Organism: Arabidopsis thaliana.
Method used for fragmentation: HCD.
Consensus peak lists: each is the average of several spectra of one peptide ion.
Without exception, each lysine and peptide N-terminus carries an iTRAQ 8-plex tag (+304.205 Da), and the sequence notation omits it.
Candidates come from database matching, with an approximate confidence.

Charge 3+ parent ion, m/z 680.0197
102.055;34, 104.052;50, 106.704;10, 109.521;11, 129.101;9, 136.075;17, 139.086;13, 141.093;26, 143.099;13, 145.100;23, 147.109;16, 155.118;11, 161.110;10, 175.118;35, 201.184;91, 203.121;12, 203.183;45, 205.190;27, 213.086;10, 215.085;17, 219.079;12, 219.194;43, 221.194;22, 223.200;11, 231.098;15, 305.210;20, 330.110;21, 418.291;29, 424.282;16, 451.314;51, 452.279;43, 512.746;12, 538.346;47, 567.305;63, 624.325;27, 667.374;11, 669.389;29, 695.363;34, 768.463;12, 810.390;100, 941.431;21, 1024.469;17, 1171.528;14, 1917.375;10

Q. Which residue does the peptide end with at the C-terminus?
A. Lysine (K)

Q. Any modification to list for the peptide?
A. The answer is no.

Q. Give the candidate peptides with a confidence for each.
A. FDGADMTEVVMSK (high)

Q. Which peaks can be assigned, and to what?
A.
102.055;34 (immonium E), 104.052;50 (immonium M), 106.704;10 (?), 109.521;11 (?), 129.101;9 (?), 136.075;17 (?), 139.086;13 (?), 141.093;26 (?), 143.099;13 (?), 145.100;23 (?), 147.109;16 (?), 155.118;11 (?), 161.110;10 (?), 175.118;35 (?), 201.184;91 (?), 203.121;12 (?), 203.183;45 (?), 205.190;27 (?), 213.086;10 (int(TE-H2O)), 215.085;17 (?), 219.079;12 (int(MS)), 219.194;43 (?), 221.194;22 (?), 223.200;11 (?), 231.098;15 (int(TE)), 305.210;20 (whole tag), 330.110;21 (?), 418.291;29 (?), 424.282;16 (a1), 451.314;51 (y1), 452.279;43 (b1), 512.746;12 (?), 538.346;47 (y2), 567.305;63 (b2), 624.325;27 (b3), 667.374;11 (a4), 669.389;29 (y3), 695.363;34 (b4), 768.463;12 (y4), 810.390;100 (b5), 941.431;21 (b6), 1024.469;17 (b7-H2O), 1171.528;14 (b8), 1917.375;10 (?)